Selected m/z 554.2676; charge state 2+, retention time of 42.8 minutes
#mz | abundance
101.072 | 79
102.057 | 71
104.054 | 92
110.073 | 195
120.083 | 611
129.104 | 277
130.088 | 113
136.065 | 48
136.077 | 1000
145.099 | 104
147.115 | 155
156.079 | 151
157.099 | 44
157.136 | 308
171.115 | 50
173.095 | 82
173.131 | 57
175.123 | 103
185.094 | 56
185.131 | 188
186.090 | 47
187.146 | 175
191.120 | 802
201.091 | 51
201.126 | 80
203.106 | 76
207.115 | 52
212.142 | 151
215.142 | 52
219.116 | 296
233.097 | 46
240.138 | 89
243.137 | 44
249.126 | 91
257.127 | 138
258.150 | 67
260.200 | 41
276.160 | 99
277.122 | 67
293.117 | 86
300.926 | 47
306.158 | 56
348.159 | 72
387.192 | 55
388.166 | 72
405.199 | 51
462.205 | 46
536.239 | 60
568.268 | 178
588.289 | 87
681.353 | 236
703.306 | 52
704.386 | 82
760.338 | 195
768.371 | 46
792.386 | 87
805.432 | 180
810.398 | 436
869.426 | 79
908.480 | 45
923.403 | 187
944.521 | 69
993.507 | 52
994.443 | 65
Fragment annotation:
| m/z | ion |
|---|---|
| 156.079 | y1 +H |
| 257.127 | y2 +T |
| 388.166 | y3 +M |
| 588.289 | y5 +SL |
| 760.338 | y7 +GD |
| 923.403 | y8 +Y |
| 462.205 | y8 2+ |
| 994.443 | y9 +A |
| 185.131 | b2 +LA |
| 157.136 | a2 |
| 104.054 | immonium M |
| 110.073 | immonium H |
| 136.077 | immonium Y |
Matches:
  LAYGDSLMTH (0.99)
Modifications: none | Formula: C48H74N12O16S | Calculated mass: 1106.5066 Da | Cleavages seen: 7 of 9 | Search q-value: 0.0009 | Order not fixed by the main ion series: G4-D5, S6-L7

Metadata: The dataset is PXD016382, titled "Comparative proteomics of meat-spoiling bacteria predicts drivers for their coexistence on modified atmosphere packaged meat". Recorded for this sample: material: bacterial cells; medium: meat simulation medium; time: exponential growth phase. Protease used: trypsin. MS2 spectra: HCD, acquired on Q Exactive HF-X.